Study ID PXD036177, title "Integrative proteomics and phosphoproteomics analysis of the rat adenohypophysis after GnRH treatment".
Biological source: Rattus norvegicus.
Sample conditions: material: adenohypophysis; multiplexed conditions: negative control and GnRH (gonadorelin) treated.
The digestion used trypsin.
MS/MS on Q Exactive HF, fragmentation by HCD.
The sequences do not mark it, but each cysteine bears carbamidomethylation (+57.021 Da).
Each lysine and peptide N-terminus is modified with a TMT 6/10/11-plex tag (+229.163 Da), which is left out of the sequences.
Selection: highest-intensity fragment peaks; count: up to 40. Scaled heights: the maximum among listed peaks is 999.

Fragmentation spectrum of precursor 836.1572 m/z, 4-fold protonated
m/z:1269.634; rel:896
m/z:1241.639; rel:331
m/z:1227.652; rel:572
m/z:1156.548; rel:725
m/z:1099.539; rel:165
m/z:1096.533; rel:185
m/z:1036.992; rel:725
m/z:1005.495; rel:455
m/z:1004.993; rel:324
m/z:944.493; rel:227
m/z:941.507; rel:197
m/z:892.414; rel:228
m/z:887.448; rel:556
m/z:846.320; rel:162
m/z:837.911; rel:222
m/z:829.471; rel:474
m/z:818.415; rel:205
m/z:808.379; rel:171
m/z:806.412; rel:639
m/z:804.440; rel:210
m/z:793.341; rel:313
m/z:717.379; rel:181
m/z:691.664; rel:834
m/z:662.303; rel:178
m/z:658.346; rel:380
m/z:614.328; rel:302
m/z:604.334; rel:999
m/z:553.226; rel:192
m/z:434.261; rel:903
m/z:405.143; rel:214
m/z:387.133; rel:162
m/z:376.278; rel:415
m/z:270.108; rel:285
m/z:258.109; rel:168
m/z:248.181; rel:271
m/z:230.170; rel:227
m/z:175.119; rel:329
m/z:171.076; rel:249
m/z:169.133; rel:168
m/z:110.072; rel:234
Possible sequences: {"GFP(ox)GP(ox)P(ox)GPDGLP(ox)GSM(ox)GP(ox)P(ox)GTPSVDHGFLVTR": "40%"}
Measured neutral mass: 3340.600 Da
Peak labels:
mz,ion
110.07,imm. H
171.08,internal-P(ox)G
175.12,y1
230.17,whole tag
258.11,internal-P(ox)GS
270.11,internal-GPD
405.14,internal-P(ox)GSM(ox)
434.26,b2
553.23,internal-P(ox)P(ox)GPDG
604.33,b4
614.33,y11^2
691.66,y20^3
717.38,b5
806.41,y15^2
829.47,y7
887.45,b7
944.49,y8
1004.99,y20-64^2
1005.50,y20-64^2 isotope
1036.99,y20^2
1156.55,b10
1227.65,y11
1241.64,a11
1269.63,b11